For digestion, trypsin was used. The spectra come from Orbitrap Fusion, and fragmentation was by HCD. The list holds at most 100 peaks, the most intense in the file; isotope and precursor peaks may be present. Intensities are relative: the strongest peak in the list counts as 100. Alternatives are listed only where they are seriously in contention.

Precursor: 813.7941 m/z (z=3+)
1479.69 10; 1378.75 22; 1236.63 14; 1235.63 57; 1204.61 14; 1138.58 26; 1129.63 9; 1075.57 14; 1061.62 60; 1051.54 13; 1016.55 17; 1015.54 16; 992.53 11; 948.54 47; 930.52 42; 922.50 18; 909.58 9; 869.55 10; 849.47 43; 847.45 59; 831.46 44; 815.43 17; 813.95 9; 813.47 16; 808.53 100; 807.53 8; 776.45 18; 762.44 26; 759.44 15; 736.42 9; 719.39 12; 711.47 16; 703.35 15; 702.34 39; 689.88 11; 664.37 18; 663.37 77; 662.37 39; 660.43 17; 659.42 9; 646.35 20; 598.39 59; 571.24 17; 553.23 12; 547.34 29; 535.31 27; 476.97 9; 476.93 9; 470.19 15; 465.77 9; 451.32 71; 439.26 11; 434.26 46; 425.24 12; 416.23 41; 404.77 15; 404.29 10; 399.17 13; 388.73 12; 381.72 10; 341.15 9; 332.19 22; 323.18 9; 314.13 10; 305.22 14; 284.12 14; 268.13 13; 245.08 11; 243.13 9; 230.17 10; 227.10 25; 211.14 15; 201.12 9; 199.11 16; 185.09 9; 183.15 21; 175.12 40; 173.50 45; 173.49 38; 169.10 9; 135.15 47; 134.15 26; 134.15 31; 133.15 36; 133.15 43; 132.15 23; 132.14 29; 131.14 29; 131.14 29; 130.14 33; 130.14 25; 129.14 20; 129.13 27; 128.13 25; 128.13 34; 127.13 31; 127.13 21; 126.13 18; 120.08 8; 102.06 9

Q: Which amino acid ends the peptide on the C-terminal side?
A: Lysine (K).

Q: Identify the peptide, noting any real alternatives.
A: (tmtpro)-Q(deam)TQVSVLPEGGETPLFK(tmtpro)
Confidence: confident

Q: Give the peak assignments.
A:
451.32  y(1)
598.39  y(2)
711.47  y(3)
808.53  y(4)
404.77  y(4)^2+
909.58  y(5)
1378.75  y(10)
689.88  y(10)^2+
434.26  b(1)
535.31  b(2)
663.37  b(3)
762.44  b(4)
849.47  b(5)
948.54  b(6)
1061.62  b(7)
831.46  b(5)-H2O
930.52  b(6)-H2O
284.12  internal-PEG
341.15  internal-PEGG
439.26  internal-VLPE
470.19  internal-PEGGE
571.24  internal-PEGGET
102.06  imm E
120.08  imm F
305.22  cleaved tag
126.13  reporter ion
127.13  reporter ion
127.13  reporter ion
128.13  reporter ion
128.13  reporter ion
129.13  reporter ion
129.14  reporter ion
130.14  reporter ion
130.14  reporter ion
131.14  reporter ion
131.14  reporter ion
132.14  reporter ion
132.15  reporter ion
133.15  reporter ion
133.15  reporter ion
134.15  reporter ion
134.15  reporter ion
135.15  reporter ion
664.37  b(3) isotope

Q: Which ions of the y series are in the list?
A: y1, y2, y3, y4, y5 and y10.

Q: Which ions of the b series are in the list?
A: b1, b2, b3, b4, b5, b6 and b7.